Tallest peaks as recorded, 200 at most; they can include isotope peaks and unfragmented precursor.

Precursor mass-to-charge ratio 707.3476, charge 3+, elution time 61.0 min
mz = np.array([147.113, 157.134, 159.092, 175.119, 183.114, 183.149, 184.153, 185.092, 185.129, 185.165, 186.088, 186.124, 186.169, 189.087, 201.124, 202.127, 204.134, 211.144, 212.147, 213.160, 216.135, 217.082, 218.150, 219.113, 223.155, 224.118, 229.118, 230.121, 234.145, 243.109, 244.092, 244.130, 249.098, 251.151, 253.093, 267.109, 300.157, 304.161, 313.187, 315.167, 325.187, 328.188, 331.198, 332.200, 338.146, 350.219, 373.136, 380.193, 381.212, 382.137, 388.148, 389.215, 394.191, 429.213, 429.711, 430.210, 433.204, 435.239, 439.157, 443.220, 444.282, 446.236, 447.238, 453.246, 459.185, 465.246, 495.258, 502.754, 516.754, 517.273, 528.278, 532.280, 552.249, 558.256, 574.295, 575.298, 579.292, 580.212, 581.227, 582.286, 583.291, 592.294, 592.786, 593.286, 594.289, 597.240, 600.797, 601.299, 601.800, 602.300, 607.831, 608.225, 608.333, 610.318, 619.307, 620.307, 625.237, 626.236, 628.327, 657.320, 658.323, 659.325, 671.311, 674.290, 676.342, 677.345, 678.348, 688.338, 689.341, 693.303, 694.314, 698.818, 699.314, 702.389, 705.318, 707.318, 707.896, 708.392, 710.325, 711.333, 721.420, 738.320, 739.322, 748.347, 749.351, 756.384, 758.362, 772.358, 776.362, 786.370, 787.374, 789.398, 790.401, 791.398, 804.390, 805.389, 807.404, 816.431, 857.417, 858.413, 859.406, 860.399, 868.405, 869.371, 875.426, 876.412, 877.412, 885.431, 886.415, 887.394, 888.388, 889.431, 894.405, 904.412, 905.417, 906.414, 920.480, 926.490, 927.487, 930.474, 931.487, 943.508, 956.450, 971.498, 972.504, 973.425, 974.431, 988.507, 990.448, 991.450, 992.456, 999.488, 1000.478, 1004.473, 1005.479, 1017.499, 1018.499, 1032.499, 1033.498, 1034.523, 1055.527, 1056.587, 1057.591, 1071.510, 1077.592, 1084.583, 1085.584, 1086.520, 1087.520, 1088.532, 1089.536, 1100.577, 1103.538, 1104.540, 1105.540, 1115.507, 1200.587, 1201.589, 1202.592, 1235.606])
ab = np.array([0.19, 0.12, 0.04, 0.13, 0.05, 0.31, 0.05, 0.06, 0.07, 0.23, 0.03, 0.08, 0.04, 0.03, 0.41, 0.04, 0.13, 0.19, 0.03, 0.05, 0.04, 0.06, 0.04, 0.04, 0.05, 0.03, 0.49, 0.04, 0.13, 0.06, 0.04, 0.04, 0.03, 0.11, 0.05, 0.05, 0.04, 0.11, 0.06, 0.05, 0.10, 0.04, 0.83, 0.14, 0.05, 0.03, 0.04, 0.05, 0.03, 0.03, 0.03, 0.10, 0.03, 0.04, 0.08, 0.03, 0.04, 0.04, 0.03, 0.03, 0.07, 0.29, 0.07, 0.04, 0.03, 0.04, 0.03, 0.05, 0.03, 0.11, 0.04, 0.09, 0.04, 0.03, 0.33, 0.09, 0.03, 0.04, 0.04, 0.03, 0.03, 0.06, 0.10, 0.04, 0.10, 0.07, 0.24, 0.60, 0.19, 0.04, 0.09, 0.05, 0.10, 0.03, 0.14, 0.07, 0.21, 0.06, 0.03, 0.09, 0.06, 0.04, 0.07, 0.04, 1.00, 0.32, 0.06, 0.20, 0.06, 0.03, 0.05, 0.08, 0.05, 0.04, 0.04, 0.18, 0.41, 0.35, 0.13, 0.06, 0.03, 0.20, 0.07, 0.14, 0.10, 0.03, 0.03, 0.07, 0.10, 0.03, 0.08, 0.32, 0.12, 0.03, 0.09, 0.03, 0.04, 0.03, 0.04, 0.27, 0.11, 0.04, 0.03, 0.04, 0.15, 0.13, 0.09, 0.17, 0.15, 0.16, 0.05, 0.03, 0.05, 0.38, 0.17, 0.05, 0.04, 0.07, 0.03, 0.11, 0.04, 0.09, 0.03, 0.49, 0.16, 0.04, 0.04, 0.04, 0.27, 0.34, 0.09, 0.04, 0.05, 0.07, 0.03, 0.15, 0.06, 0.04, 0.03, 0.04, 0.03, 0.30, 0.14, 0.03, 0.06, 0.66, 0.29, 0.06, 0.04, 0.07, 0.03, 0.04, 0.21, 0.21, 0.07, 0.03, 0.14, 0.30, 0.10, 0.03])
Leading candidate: VEVGKDQEFAIDTNGAGGQGK
Certainty: secure, 99%
Calculated mass: 2119.0182 Da
Precursor mass error: +1.3 ppm
Explained intensity: 26%
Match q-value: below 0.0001
Measured neutral mass: 2119.021 Da
Order taken from the database: V1-E2, G4-D6, D12-T13, G18-Q19
Fragment ions:
ion	m/z
y1	147.11
GAG internal	186.09
y2-H2O	186.12
a2	201.12
a2 13C	202.13
y2	204.13
b2	229.12
b2 13C	230.12
NGA internal	243.11
AID internal	300.16
y3-NH3	315.17
b3	328.19
FAI internal	332.20
DQE internal	373.14
DTNG internal	388.15
y4	389.22
y5-NH3	429.21
b8^2	443.22
y5	446.24
y5 13C	447.24
b9^2	516.75
y6	517.27
y7	574.30
y7 13C	575.30
b6-H2O	610.32
b6	628.33
b12-H2O^2	657.32
y8-NH3	671.31
y8	688.34
y8 13C	689.34
b7	756.38
y9-NH3	772.36
b17-H2O^2	857.42
y17-H2O^2	859.41
b8	885.43
y10-NH3	887.39
y10	904.41
y10 13C	905.42
y10 13C2	906.41
y11-H2O	999.49
y11-NH3	1000.48
y11	1017.50
y11 13C	1018.50
b9	1032.50
b9 13C	1033.50
y12-NH3	1071.51
b10-NH3	1086.52
b10-NH3 13C	1087.52
y12	1088.53
y12 13C	1089.54
b10	1103.54
b10 13C	1104.54
b10 13C2	1105.54
y13	1235.61
Probable second peptide in the scan: LVPLNQESVEER (2+, m/z 706.87): y1 175.12, b2 213.16, y2 304.16, y3 433.20, y5 619.31, y6 748.35, y7 876.41, y8 990.45, y10 1200.59

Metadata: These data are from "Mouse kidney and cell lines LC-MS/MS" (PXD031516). The sample was taken from Mus musculus. The study characterises ZNG1 (a COG0523 GTPase) as a zinc metallochaperone that activates the zinc metalloprotease METAP1 and regulates cellular zinc homeostasis. Mouse tissues from wild-type and Zng1 knockout mice, some fed a low-zinc diet, were analysed by shotgun and targeted or data-independent proteomics. Only a single wild-type run is deposited here. Tissue lysed, protein reduced/alkylated, digested (Trypsin/Lys-C on S-traps or LysN in urea), MCX/C18 cleanup; nanoLC C18 on Q Exactive Plus (top10 DDA) or EvoSep One with Orbitrap Fusion (DIA, 16 m/z windows). Cleaved with trypsin. Frag. method: HCD.